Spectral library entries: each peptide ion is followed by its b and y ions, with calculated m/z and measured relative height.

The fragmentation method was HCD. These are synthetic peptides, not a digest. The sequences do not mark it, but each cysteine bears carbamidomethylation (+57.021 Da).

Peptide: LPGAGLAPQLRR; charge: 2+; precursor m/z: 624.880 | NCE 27
BEGIN PEAKS
* (175.119,43%) y1
* (211.144,6%) b2
* (268.166,4%) b3
* (339.203,5%) b4
* (396.224,7%) b5
* (427.272,3%) y7^2+
* (455.783,3%) y8^2+
* (491.301,6%) y9^2+
* (509.308,6%) b6
* (519.812,53%) y10^2+
* (537.825,3%) b11^2+
* (568.338,100%) y11^2+
* (580.345,13%) b7
* (669.415,21%) y5
* (740.453,9%) y6
* (853.537,3%) y7
* (910.558,8%) y8
* (981.595,2%) y9
* (1038.617,10%) y10
* (1074.642,28%) b11
END PEAKS

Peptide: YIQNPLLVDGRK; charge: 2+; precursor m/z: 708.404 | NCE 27
BEGIN PEAKS
* (147.113,3%) y1
* (277.155,26%) b2
* (360.235,23%) y3
* (405.213,34%) b3
* (449.279,8%) y8^2+
* (475.262,20%) y4
* (506.301,10%) y9^2+
* (519.256,21%) b4
* (570.330,49%) y10^2+
* (574.331,23%) y5
* (616.309,2%) b5
* (626.872,11%) y11^2+
* (687.415,17%) y6
* (729.393,4%) b6
* (800.499,8%) y7
* (842.477,3%) b7
* (897.552,100%) y8
* (941.545,3%) b8
* (1011.595,54%) y9
* (1056.572,3%) b9
* (1139.653,30%) y10
* (1269.695,2%) b11
END PEAKS

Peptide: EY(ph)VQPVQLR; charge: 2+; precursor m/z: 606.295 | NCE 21
BEGIN PEAKS
* (175.119,3%) y1
* (288.203,6%) y2
* (370.724,1%) y6^2+
* (373.080,7%) b2
* (416.262,10%) y3
* (420.259,1%) y7^2+
* (472.148,6%) b3
* (515.330,2%) y4
* (600.207,15%) b4
* (612.383,100%) y5
* (740.441,11%) y6
* (796.328,2%) b6
* (839.510,8%) y7
* (924.386,1%) b7
END PEAKS

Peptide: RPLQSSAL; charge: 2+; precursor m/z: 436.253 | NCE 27
BEGIN PEAKS
* (132.102,60%) y1
* (203.139,29%) y2
* (248.156,14%) b4^2+
* (254.161,10%) b2
* (290.171,2%) y3
* (291.672,2%) b5^2+
* (335.188,3%) b6^2+
* (367.245,9%) b3
* (370.706,3%) b7^2+
* (377.203,1%) y4
* (495.304,20%) b4
* (582.336,12%) b5
* (669.368,56%) b6
* (740.405,100%) b7
END PEAKS

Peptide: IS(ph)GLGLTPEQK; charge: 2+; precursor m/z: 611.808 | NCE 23
BEGIN PEAKS
* (147.113,13%) y1
* (275.171,9%) y2
* (281.090,18%) b2
* (338.111,5%) b3
* (451.195,19%) b4
* (501.267,78%) y4
* (508.217,7%) b5
* (602.314,100%) y5
* (715.398,17%) y6
* (722.348,7%) b7
* (772.420,82%) y7
* (885.504,7%) y8
* (942.525,27%) y9
* (1109.524,17%) y10
END PEAKS

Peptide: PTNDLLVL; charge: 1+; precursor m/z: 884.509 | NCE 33
BEGIN PEAKS
* (199.108,8%) b2
* (313.151,13%) b3
* (428.178,100%) b4
* (541.262,42%) b5
* (654.346,18%) b6
* (753.414,2%) b7
END PEAKS

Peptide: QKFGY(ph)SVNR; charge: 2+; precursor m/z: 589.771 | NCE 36
BEGIN PEAKS
* (175.119,15%) y1
* (257.161,2%) b2
* (289.162,11%) y2
* (388.230,4%) y3
* (404.229,4%) b3
* (461.695,5%) y7^2+
* (475.262,19%) y4
* (525.742,6%) y8^2+
* (718.292,13%) y5
* (775.313,79%) y6
* (922.382,100%) y7
* (1050.477,1%) y8
END PEAKS

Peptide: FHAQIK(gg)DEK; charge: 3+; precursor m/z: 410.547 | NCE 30
BEGIN PEAKS
* (147.113,37%) y1
* (242.619,3%) b4^2+
* (276.155,56%) y2
* (285.135,100%) b2
* (356.172,43%) b3
* (391.182,49%) y3
* (484.230,54%) b4
* (541.783,8%) y8^2+
* (597.314,30%) b5
* (633.320,27%) y4
* (746.404,9%) y5
END PEAKS

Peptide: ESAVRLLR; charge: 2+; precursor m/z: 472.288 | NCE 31
BEGIN PEAKS
* (175.119,88%) y1
* (217.082,9%) b2
* (279.198,4%) y4^2+
* (288.119,7%) b3
* (288.203,14%) y2
* (328.732,5%) y5^2+
* (364.250,8%) y6^2+
* (401.287,26%) y3
* (407.767,100%) y7^2+
* (543.289,9%) b5
* (557.388,2%) y4
* (656.373,12%) b6
* (727.494,2%) y6
* (769.457,32%) b7
END PEAKS

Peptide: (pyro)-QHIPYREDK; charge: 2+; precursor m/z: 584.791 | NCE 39
BEGIN PEAKS
* (147.113,2%) y1
* (249.098,100%) b2
* (262.140,1%) y2
* (362.182,6%) b3
* (404.203,2%) y6^2+
* (547.283,1%) y4
* (710.347,2%) y5
* (807.400,36%) y6
* (920.484,3%) y7
END PEAKS